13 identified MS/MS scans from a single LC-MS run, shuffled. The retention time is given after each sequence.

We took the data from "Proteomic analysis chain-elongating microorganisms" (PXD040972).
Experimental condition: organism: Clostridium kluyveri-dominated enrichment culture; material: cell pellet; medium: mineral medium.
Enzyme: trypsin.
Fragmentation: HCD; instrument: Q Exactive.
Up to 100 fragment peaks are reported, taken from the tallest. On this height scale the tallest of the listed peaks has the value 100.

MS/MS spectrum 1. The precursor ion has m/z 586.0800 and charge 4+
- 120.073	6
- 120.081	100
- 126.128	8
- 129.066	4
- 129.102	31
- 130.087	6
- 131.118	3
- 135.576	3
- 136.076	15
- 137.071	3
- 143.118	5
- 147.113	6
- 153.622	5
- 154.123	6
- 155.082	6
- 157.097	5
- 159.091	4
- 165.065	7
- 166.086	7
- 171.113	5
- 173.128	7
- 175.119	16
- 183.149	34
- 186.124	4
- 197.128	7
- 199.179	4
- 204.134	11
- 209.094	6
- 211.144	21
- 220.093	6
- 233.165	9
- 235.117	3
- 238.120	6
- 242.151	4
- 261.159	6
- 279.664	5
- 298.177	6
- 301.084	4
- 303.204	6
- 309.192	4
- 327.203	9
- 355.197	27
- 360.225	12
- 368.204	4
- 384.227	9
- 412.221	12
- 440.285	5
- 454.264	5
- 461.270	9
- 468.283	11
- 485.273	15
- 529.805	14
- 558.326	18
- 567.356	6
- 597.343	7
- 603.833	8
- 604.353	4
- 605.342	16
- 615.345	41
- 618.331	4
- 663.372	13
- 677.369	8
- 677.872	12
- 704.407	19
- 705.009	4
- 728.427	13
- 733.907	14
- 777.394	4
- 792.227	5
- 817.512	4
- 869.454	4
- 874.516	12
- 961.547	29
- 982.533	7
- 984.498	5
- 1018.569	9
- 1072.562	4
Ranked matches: {"AGIKDPNRPIGSFIFLGPTGVGK": "99%"}
Peak labels: 120.081 imm(F) | 615.345 y7 | 129.102 y1-H2O | 355.197 PIGS internal | 558.326 y6 | 485.273 b5 | 733.907 b14^2+ | 728.427 y8 | 677.872 b13^2+ isotope | 412.221 PTGVG internal | 360.225 y4 | 204.134 y2 | 461.270 y5 | 603.833 b12^2+ | 677.369 b13^2+ | 597.343 y7-H2O | 982.533 b19-H2O^2+ | 147.113 y1 | 130.087 y1-NH3 | 303.204 y3 | 454.264 IKDP internal | 279.664 y6^2+ | 242.151 b3 | 368.204 PNR internal | 186.124 y2-H2O | 129.066 b2
RT: 94.6 min

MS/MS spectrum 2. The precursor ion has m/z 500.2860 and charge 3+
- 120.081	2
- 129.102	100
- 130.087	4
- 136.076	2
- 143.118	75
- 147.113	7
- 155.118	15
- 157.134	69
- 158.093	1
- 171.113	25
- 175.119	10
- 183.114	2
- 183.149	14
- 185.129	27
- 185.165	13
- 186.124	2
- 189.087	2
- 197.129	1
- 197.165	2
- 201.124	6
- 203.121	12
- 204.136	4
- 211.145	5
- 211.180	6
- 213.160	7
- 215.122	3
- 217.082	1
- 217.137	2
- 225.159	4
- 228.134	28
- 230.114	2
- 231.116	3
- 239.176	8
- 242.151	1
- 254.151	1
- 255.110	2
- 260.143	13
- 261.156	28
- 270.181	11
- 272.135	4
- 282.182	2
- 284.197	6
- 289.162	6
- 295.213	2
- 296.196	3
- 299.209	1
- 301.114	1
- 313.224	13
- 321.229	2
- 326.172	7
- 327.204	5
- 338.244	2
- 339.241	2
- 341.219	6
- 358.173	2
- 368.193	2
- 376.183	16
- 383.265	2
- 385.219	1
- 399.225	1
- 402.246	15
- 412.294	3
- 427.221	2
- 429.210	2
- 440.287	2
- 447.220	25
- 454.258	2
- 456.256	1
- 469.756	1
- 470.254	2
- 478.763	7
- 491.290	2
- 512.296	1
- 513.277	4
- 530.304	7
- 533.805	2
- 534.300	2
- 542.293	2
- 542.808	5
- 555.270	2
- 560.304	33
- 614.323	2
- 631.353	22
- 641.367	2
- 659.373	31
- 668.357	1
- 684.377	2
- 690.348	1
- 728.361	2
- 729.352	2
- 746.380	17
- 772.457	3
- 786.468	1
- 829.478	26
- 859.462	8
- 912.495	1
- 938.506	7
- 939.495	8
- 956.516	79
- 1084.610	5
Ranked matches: {"ALVMKPIDTQLNR": "99%"}
Peak labels: 956.516 y8 | 157.134 a2 | 185.129 b2 | 631.353 y5 | 746.380 y6 | 402.246 y3 | 175.119 y1 | 939.495 y8-NH3 | 859.462 y7 | 530.304 y4 | 326.172 PID internal | 478.763 y8^2+ | 938.506 y8-H2O | 289.162 y2 | 284.197 b3 | 542.808 y9^2+ | 1084.610 y9 | 272.135 y2-NH3 | 513.277 y4-NH3 | 339.241 KPI internal | 534.300 y9-NH3^2+ | 427.221 PIDT internal | 533.805 y9-H2O^2+ | 614.323 y5-NH3 | 729.352 y6-NH3 | 668.357 PIDTQL internal | 385.219 y3-NH3 | 158.093 y1-NH3 | 512.296 y4-H2O | 469.756 y8-H2O^2+
RT: 54.6 min

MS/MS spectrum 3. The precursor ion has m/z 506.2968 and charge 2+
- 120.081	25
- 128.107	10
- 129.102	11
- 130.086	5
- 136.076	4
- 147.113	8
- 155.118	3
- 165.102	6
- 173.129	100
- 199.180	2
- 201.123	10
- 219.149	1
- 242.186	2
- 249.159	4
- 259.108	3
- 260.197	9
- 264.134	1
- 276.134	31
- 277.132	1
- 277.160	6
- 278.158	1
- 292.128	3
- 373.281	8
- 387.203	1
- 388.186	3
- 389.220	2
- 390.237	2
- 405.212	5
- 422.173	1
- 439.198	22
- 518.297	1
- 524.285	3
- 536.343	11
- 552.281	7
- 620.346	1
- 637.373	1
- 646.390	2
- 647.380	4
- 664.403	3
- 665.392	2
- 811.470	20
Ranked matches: {"TVFQYLLK": "99%"}
Peak labels: 173.129 a2 | 276.134 FQ internal | 120.081 imm(F) | 439.198 FQY internal | 811.470 y6 | 129.102 y1-H2O | 536.343 y4 | 201.123 b2 | 260.197 y2 | 373.281 y3 | 147.113 y1 | 552.281 FQYL internal | 130.086 y1-NH3 | 405.212 QYL internal | 647.380 y5-NH3 | 136.076 imm(Y) | 664.403 y5 | 292.128 QY internal | 242.186 y2-H2O | 390.237 YLL internal | 518.297 QYLL internal | 264.134 QY-CO internal
RT: 91.9 min

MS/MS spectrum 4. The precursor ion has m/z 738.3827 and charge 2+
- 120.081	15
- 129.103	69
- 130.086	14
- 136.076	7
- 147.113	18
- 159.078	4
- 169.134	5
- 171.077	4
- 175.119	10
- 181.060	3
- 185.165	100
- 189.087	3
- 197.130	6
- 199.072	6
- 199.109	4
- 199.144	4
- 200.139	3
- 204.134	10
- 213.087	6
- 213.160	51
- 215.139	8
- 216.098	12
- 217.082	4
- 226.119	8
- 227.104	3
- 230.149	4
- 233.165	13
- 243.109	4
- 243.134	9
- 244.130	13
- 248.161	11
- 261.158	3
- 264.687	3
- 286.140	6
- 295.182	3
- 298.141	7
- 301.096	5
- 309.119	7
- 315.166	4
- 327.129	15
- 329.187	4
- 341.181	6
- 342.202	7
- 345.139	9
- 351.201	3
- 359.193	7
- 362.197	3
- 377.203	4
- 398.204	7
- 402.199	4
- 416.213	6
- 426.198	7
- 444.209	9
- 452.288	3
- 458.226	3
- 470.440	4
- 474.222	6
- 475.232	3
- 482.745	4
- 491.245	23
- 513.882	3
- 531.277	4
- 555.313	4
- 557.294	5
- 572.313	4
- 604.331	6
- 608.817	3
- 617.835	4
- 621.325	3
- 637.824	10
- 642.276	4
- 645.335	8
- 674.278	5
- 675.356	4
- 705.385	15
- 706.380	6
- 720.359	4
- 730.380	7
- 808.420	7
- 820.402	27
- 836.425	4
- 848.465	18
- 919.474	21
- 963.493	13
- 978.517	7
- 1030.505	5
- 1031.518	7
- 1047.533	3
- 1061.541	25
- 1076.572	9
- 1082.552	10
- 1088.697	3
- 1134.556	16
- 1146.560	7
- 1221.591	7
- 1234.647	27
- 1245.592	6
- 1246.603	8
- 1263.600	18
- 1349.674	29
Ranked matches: {"VIESQVDTINETK": "99%"}
Peak labels: 185.165 a2 | 129.103 y1-H2O | 213.160 b2 | 820.402 y7 | 491.245 y4 | 919.474 y8 | 1263.600 y11 | 147.113 y1 | 1134.556 y10 | 327.129 ESQ-H2O internal | 705.385 y6 | 130.086 y1-NH3 | 248.161 y2 | 444.209 ESQV internal | 345.139 ESQ internal | 1246.603 y11-H2O isotope | 359.193 y3-H2O | 342.202 b3 | 604.331 y5 | 1245.592 y11-H2O | 474.222 y4-NH3 | 557.294 b5 | 1030.505 y9-NH3 | 230.149 y2-H2O | 315.166 SQV internal | 377.203 y3 | 1047.533 y9 | 458.226 IESQ internal
RT: 39.4 min

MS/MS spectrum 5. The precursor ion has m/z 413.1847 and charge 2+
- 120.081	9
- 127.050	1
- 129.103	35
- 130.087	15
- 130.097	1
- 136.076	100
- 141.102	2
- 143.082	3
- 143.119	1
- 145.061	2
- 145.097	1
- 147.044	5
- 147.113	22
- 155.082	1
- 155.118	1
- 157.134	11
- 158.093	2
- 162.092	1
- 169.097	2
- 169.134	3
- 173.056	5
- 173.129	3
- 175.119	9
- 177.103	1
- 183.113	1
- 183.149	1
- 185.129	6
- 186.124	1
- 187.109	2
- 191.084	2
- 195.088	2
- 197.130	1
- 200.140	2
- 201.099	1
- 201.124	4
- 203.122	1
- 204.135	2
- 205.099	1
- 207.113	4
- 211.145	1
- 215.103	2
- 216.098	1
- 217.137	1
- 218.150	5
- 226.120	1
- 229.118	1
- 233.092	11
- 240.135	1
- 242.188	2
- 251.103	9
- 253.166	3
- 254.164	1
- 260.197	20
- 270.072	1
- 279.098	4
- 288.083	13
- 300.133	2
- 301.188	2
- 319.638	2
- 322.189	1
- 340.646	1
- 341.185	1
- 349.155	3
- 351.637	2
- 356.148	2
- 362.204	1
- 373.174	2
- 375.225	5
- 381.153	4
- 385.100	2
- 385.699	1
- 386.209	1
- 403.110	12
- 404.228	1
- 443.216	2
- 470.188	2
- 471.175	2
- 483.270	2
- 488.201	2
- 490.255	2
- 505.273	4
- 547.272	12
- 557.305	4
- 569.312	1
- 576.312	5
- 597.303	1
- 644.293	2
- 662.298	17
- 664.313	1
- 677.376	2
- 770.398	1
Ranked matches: {"YDGDDLK": "99%"}
Peak labels: 136.076 imm(Y) | 129.103 y1-H2O | 147.113 y1 | 260.197 y2 | 662.298 y6 | 130.087 y1-NH3 | 288.083 DGD internal | 403.110 DGDD internal | 547.272 y5 | 251.103 a2 | 375.225 y3 | 173.056 DG internal | 201.124 DL-CO internal | 279.098 b2 | 242.188 y2-H2O | 145.061 DG-CO internal | 644.293 y6-H2O | 490.255 y4 | 229.118 DL internal
RT: 14.0 min

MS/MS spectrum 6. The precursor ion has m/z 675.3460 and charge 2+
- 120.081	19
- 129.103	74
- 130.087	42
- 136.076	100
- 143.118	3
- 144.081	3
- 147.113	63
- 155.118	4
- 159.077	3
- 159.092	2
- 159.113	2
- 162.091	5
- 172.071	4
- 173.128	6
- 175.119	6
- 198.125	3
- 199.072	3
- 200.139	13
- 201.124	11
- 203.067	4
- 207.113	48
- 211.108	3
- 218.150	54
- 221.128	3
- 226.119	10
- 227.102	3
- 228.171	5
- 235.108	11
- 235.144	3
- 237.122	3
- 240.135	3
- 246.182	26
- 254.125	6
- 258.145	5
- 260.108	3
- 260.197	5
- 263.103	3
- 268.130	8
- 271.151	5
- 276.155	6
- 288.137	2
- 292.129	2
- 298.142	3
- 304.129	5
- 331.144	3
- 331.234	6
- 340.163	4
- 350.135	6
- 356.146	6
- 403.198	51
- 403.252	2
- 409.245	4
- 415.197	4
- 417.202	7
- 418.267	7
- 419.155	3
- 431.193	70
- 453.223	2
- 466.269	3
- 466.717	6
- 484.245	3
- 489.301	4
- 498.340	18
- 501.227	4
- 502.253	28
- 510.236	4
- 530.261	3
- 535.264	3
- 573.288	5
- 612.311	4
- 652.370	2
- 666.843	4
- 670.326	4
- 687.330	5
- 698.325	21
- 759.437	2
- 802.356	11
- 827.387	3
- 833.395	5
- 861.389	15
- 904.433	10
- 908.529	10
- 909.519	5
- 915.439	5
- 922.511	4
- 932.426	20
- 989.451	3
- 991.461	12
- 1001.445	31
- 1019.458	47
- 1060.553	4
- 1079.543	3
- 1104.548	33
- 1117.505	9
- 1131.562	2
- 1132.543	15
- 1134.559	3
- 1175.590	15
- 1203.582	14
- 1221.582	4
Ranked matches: {"NRYTYYASIAK": "99%"}
Peak labels: 136.076 imm(Y) | 129.103 y1-H2O | 147.113 y1 | 218.150 y2 | 207.113 YA-CO internal | 1019.458 b8 | 130.087 y1-NH3 | 1104.548 a9 | 1001.445 b8-H2O | 698.325 b5 | 932.426 b7 | 1175.590 a10 | 861.389 b6 | 1132.543 b9 | 1203.582 b10 | 200.139 y2-H2O | 991.461 a8 | 235.108 YA internal | 201.124 y2-NH3 | 904.433 a7 | 418.267 y4 | 331.234 y3 | 466.717 b7^2+ | 254.125 b2-NH3 | 833.395 a6 | 271.151 b2 | 489.301 y5 | 501.227 b8-H2O^2+ | 510.236 b8^2+ | 159.077 AS internal | 535.264 b4 | 1079.543 y9 | 652.370 y6
RT: 42.0 min

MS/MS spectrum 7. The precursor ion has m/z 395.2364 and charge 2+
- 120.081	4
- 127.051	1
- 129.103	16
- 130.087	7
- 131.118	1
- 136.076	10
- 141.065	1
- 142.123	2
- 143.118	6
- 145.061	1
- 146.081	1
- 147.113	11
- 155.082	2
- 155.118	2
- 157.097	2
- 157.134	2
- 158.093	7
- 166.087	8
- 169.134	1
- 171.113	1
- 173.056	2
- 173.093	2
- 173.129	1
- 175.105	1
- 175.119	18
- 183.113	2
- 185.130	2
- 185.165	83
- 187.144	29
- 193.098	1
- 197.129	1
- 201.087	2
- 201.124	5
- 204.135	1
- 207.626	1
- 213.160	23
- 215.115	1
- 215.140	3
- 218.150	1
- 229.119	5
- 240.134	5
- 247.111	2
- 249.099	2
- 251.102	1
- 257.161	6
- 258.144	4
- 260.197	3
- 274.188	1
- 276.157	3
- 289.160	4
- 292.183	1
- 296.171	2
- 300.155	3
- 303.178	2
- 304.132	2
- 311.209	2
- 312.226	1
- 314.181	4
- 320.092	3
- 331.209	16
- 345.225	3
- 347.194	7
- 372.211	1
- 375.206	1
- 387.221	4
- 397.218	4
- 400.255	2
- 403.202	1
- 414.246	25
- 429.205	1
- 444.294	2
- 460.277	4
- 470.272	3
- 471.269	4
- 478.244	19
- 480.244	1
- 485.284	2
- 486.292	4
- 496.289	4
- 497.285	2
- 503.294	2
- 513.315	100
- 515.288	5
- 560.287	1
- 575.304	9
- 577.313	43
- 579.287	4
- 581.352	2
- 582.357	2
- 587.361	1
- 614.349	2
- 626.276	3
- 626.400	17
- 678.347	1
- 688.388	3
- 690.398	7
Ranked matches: {"VIVM[Oxidation]GVR": "99%"}
Peak labels: 513.315 y5-CH4SO | 185.165 a2 | 577.313 y5 | 414.246 y4-CH4SO | 213.160 b2 | 478.244 y4 | 175.119 y1 | 626.400 y6-CH4SO | 331.209 y3 | 690.398 y6 | 158.093 y1-NH3 | 257.161 y2-NH3 | 289.160 y5^2+ | 314.181 y3-NH3 | 304.132 VM[Oxidation]G internal | 274.188 y2 | 312.226 b3 | 403.202 VM[Oxidation]GV internal | 560.287 y5-NH3
RT: 19.1 min

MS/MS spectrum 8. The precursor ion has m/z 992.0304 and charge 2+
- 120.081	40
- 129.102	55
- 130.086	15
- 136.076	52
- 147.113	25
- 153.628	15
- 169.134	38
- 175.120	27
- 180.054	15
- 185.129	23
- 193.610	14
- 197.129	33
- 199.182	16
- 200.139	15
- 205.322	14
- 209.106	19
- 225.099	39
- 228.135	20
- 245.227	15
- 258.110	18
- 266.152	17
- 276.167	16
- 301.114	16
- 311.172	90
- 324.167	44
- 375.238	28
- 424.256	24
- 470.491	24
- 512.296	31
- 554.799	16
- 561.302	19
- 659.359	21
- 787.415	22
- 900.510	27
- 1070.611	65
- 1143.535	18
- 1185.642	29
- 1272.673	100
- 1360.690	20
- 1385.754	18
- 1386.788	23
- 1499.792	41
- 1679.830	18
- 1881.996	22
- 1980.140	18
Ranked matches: {"VGMPVNLSDGLLQFHVTR": "99%"}
Peak labels: 1272.673 y11 | 311.172 PVN internal | 1070.611 y9 | 129.102 a2 | 1499.792 y13 | 120.081 imm(F) | 169.134 PV-CO internal | 197.129 PV internal | 512.296 y4 | 1185.642 y10 | 375.238 y3 | 900.510 y7 | 175.120 y1 | 424.256 PVNL internal | 787.415 y6 | 659.359 y5 | 228.135 NL internal | 1385.754 y12 | 276.167 y2 | 200.139 NL-CO internal
RT: 107.4 min

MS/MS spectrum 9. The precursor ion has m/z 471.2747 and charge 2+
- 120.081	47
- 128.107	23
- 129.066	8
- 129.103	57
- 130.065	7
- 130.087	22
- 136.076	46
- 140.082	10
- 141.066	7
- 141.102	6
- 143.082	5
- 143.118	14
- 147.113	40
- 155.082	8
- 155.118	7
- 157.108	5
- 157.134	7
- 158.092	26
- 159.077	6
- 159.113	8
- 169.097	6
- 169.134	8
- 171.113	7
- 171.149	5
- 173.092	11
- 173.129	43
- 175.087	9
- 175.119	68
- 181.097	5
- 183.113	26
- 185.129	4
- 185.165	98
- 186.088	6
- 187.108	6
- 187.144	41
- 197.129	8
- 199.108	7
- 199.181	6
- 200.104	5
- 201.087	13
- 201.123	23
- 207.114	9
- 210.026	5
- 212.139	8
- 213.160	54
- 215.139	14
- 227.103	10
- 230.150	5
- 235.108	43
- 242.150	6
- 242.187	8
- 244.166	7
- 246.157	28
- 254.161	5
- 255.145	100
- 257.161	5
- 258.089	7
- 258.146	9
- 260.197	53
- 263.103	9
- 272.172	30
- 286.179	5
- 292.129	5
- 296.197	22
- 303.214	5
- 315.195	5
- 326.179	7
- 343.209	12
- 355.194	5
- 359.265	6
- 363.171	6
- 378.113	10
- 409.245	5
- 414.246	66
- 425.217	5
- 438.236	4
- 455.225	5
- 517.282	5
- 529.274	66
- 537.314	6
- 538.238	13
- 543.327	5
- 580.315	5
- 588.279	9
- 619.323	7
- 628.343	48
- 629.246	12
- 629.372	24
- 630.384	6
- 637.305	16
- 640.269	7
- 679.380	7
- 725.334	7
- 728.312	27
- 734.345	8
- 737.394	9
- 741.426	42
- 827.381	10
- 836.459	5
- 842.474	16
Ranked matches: {"VTLVDAAPR": "99%"}
Peak labels: 255.145 y2-NH3 | 175.119 y1 | 529.274 y5 | 414.246 y4 | 628.343 y6 | 173.129 a2 | 741.426 y7 | 272.172 y2 | 183.113 b2-H2O | 158.092 y1-NH3 | 201.123 b2 | 296.197 b3-H2O | 842.474 y8 | 343.209 y3 | 326.179 y3-NH3 | 254.161 y2-H2O | 157.108 y1-H2O
RT: 37.6 min

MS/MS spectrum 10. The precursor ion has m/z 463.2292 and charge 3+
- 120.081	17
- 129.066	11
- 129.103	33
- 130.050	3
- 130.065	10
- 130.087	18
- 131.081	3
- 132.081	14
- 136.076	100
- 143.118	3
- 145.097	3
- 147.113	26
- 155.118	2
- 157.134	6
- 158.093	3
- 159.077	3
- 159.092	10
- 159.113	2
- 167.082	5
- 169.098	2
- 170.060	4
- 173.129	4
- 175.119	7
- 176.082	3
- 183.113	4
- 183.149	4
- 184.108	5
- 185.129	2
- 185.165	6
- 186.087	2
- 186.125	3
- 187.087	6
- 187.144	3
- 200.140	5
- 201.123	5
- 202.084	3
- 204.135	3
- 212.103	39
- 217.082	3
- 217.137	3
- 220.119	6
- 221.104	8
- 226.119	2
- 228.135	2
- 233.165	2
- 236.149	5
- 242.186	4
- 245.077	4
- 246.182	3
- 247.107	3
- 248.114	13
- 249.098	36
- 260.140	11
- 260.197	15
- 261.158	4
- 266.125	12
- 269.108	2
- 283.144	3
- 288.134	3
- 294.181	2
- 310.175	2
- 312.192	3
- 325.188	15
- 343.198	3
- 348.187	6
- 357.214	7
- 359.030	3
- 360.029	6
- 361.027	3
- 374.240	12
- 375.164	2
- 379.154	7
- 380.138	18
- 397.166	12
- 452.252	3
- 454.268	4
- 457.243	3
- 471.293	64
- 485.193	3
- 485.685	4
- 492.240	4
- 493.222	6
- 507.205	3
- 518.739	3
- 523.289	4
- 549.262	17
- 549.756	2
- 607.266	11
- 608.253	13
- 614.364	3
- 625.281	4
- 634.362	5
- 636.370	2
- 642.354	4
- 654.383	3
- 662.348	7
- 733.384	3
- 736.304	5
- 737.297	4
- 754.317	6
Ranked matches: {"QHMLDEYPNLK": "99%"}
Peak labels: 136.076 imm(Y) | 471.293 y4 | 212.103 PN internal | 249.098 b2-NH3 | 129.103 y1-H2O | 147.113 y1 | 130.087 y1-NH3 | 380.138 b3-NH3 | 260.197 y2 | 325.188 PNL internal | 608.253 b5-NH3 | 248.114 b2-H2O | 397.166 b3 | 266.125 b2 | 374.240 y3 | 607.266 b5-H2O | 379.154 b3-H2O | 357.214 y3-NH3 | 754.317 b6 | 493.222 b4-NH3 | 736.304 b6-H2O | 236.149 y4^2+ | 184.108 PN-CO internal | 200.140 NL-CO internal | 634.362 y5 | 245.077 DE internal | 454.268 y4-NH3 | 492.240 b4-H2O | 737.297 b6-NH3 | 625.281 b5 | 242.186 y2-H2O | 217.082 DE-CO internal | 269.108 HM internal | 228.135 NL internal | 375.164 YPN internal
RT: 48.0 min

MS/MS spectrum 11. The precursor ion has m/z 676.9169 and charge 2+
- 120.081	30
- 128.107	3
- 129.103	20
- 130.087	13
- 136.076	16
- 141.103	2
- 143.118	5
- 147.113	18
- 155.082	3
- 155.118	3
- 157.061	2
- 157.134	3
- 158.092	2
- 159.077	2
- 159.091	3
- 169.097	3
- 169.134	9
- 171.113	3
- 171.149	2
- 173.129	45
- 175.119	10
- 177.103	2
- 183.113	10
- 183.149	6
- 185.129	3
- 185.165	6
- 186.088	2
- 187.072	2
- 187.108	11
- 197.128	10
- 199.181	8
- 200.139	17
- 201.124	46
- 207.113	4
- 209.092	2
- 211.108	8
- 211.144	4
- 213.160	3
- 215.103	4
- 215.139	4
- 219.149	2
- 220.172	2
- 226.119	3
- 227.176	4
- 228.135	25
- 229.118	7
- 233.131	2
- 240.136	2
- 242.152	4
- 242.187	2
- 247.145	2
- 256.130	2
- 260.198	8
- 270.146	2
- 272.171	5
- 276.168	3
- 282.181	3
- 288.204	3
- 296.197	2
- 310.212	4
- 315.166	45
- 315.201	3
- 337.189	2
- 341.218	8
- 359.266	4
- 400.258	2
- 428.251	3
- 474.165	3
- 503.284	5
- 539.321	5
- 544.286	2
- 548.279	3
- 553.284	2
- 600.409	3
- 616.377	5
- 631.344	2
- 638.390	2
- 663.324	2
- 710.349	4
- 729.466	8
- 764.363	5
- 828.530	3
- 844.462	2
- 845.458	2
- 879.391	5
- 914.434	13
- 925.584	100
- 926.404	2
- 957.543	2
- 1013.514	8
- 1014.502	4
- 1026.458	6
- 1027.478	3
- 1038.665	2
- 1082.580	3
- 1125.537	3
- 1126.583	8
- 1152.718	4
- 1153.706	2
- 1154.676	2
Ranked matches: {"SINIPVISAAVIR": "99%"}
Peak labels: 925.584 y9 | 201.124 b2 | 173.129 a2 | 315.166 b3 | 183.113 b2-H2O | 175.119 y1 | 729.466 y7 | 341.218 INI internal | 616.377 y6 | 539.321 PVISAA internal | 1152.718 y11 | 242.152 AAV internal | 310.212 IPV internal | 288.204 y2 | 428.251 b4 | 828.530 y8 | 1038.665 y10 | 400.258 a4 | 158.092 y1-NH3
RT: 101.2 min

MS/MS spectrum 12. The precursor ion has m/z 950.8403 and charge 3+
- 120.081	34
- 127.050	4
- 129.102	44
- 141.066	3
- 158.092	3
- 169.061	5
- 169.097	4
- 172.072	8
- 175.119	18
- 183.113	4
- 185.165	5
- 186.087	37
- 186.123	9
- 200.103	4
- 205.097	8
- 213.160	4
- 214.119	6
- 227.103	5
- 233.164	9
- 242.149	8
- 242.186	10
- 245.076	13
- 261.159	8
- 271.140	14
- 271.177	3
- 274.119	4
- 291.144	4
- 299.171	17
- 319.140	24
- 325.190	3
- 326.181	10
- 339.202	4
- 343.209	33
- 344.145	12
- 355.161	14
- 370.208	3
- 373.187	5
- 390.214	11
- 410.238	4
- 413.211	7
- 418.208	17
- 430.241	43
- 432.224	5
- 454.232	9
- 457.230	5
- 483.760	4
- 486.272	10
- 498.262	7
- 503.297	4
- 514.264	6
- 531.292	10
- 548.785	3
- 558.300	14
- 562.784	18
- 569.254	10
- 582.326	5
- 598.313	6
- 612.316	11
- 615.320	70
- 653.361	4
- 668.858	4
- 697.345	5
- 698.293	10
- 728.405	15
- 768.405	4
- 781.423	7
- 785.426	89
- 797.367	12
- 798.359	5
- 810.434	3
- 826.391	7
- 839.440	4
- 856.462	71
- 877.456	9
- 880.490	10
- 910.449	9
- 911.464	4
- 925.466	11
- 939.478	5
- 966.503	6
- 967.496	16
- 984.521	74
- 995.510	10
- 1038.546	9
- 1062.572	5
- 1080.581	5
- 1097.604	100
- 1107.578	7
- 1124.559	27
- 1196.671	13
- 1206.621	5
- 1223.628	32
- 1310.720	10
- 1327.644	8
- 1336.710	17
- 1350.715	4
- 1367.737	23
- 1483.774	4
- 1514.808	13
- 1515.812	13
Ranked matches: {"ANVKPEQIDEVIFGNVIQAGLGQSPAR": "99%"}
Peak labels: 1097.604 y11 | 785.426 y8 | 984.521 y10 | 856.462 y9 | 615.320 y6 | 430.241 y4 | 186.087 b2 | 120.081 imm(F) | 343.209 y3 | 1223.628 b11 | 1124.559 b10 | 319.140 FGN internal | 1367.737 y14 | 562.784 b10^2+ | 175.119 y1 | 418.208 FGNV internal | 1336.710 b12 | 299.171 LGQ internal | 967.496 y10-NH3 | 728.405 y7 | 355.161 PEQ internal | 271.140 y5-NH3^2+ | 558.300 y5 | 1515.812 y15 isotope | 245.076 DE internal | 1514.808 y15 | 1196.671 y12 | 344.145 DEV internal | 612.316 b11^2+ | 995.510 b9 | 326.181 y3-NH3 | 1310.720 y13 | 880.490 b8 | 186.123 NV-CO internal | 877.456 b16^2+ | 233.164 IF-CO internal | 172.072 GN internal | 242.149 QI internal | 205.097 FG internal | 261.159 IF internal | 498.262 b9^2+ | 413.211 y4-NH3 | 966.503 y10-H2O | 214.119 NV internal | 185.165 VI-CO internal | 169.061 b2-NH3 | 432.224 IFGN internal | 1080.581 y11-NH3 | 457.230 IDEV internal | 227.103 PE internal | 200.103 QA internal | 483.760 y10-H2O^2+ | 1350.715 y14-NH3 | 768.405 y8-NH3 | 839.440 y9-NH3 | 169.097 PA internal | 1483.774 b13 | 668.858 b12^2+ | 213.160 VI internal | 370.208 IQAG internal | 158.092 a2
RT: 115.3 min

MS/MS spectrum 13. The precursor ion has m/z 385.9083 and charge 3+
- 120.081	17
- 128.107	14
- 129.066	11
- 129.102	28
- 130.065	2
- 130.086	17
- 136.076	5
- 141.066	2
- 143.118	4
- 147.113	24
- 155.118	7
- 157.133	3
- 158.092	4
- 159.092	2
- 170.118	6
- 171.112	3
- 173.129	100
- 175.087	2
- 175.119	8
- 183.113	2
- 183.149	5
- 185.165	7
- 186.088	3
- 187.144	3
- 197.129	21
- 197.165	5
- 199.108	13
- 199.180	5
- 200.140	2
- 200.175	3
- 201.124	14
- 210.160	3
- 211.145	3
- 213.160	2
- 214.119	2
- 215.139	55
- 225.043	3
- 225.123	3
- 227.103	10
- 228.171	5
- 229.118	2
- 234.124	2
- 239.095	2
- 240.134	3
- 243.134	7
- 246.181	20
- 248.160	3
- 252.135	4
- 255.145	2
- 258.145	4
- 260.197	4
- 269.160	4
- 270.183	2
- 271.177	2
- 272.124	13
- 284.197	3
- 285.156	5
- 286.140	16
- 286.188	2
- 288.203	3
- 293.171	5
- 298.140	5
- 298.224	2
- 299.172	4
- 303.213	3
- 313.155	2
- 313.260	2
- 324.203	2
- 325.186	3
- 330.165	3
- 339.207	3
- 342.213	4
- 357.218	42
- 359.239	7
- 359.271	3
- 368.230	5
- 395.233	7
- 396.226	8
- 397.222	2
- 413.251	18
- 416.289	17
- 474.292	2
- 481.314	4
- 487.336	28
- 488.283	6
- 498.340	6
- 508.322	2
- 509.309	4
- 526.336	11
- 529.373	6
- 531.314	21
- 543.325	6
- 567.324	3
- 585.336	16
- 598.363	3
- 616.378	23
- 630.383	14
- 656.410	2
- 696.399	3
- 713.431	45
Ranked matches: {"KVNALVGDIVK": "99%"}
Peak labels: 129.102 y1-H2O | 147.113 y1 | 531.314 y5 | 246.181 y2 | 413.251 b4 | 130.086 y1-NH3 | 630.383 y6 | 526.336 b5 | 396.226 b4-NH3 | 498.340 a5 | 228.171 b2 | 342.213 b3 | 509.309 b5-NH3 | 200.175 a2 | 325.186 b3-NH3 | 211.145 b2-NH3 | 210.160 b2-H2O | 508.322 b5-H2O | 324.203 b3-H2O | 474.292 y4
RT: 46.3 min